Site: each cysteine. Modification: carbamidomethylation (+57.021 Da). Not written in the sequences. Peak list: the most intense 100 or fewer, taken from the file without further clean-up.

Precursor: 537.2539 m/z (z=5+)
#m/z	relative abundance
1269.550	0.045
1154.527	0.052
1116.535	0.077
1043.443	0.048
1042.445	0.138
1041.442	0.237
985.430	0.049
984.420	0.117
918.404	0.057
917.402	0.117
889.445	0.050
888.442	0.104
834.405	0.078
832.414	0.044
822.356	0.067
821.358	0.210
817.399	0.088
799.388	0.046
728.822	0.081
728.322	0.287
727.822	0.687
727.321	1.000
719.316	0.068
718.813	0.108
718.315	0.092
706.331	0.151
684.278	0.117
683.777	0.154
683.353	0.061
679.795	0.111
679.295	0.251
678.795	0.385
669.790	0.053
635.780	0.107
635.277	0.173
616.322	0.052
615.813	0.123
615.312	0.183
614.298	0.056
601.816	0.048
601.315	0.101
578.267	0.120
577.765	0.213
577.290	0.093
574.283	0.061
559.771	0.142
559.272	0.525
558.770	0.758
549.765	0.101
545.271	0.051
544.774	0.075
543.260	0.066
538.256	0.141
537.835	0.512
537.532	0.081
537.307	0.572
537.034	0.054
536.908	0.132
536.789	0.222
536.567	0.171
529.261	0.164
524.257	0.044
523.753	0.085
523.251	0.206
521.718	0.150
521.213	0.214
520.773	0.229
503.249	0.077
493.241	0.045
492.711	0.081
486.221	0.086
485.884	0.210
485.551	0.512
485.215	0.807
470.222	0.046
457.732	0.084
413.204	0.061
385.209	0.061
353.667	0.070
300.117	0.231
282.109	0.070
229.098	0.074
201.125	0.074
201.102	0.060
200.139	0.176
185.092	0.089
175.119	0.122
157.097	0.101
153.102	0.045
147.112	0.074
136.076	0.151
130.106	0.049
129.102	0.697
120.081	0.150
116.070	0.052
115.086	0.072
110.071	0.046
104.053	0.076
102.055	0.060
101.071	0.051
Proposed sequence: AKTSDAKDPMAIPSDLGYDENCKR (99%)
Formula: C111H180N32O41S2 | Calculated monoisotopic mass: 2681.2425 Da | Error: -3.5 ppm | Explained intensity: 66% | Neutral mass: 2681.233 Da | Residues whose order the peaks leave open: A1-K2, T3-D5, K7-D8, N21-K23
Peaks accounted for:
* 102.055 = immonium E
* 104.053 = immonium M
* 136.076 = immonium Y
* 157.097 = int PS-CO
* 175.119 = y1+
* 185.092 = int PS
* 200.139 = b2+
* 282.109 = int PSD-H2O
* 300.117 = int PSD
* 353.667 = y5++
* 413.204 = int IPSD
* 457.732 = b9++
* 470.222 = int PSDLG
* 485.215 = y12+++
* 485.551 = y12+++ iso1
* 485.884 = y12+++ iso2
* 486.221 = y12+++ iso3
* 492.711 = y7++
* 503.249 = b5+
* 523.251 = b10++
* 523.753 = b10++ iso1
* 524.257 = b10++ iso2
* 549.765 = b11-H2O++
* 558.770 = b11++
* 559.272 = b11++ iso1
* 559.771 = b11++ iso2
* 574.283 = b6+
* 577.290 = y4+
* 577.765 = y9++
* 578.267 = y9++ iso1
* 615.312 = b12++
* 615.813 = b12++ iso1
* 635.277 = y10++
* 635.780 = y10++ iso1
* 669.790 = y11-H2O++
* 678.795 = y11++
* 679.295 = y11++ iso1
* 679.795 = y11++ iso2
* 706.331 = y5+
* 718.315 = y12-H2O++
* 718.813 = y12-NH3++
* 719.316 = y12-NH3++ iso1
* 727.321 = y12++
* 727.822 = y12++ iso1
* 728.322 = y12++ iso2
* 728.822 = y12++ iso3
* 799.388 = b8-H2O+
* 817.399 = b8+
* 821.358 = y6+
* 822.356 = y6+ iso1
* 984.420 = y7+
* 985.430 = y7+ iso1
* 1041.442 = y8+
* 1042.445 = y8+ iso1
* 1043.443 = y8+ iso2
* 1116.535 = b11+
* 1154.527 = y9+
* 1269.550 = y10+

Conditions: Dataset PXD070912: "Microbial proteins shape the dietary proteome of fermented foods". Recorded for this sample: material: tempeh; extract: SDS lysate, S-Trap tryptic peptides. Peptides were produced with trypsin as the protease. Mass spectrometer: Orbitrap Exploris 480. Fragmentation method: HCD.